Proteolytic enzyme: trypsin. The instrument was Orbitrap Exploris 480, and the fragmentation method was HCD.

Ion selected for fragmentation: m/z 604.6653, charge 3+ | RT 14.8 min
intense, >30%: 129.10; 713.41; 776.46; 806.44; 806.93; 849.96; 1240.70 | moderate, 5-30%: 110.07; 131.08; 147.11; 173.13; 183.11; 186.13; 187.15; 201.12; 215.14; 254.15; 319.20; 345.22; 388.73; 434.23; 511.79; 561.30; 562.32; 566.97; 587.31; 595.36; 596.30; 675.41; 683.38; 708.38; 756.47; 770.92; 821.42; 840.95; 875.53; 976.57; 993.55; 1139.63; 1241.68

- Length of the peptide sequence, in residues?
  Peptide length = 17 residues.

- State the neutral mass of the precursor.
  In daltons, 1810.974, from (m/z − 1.00728) × 3.

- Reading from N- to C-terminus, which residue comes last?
  Lysine (K).

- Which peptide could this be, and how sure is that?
  ISADGKTYTVTLKDTAK - 0.99

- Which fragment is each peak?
  y16^2: 849.96
y1-18: 129.10
y7: 776.46
y11: 1240.70
y15^2: 806.44
y13^2: 713.41
a2: 173.13
y16^3: 566.97
b2: 201.12
y14^2: 770.92
y1: 147.11
y9: 976.57
y5: 562.32
y10: 1139.63
y4: 434.23
TL-28 internal: 187.15
y16-18^2: 840.95
y3: 319.20
y6: 675.41
TL internal: 215.14
y7^2: 388.73
y8: 875.53
GK internal: 186.13
b2-18: 183.11
b3-18: 254.15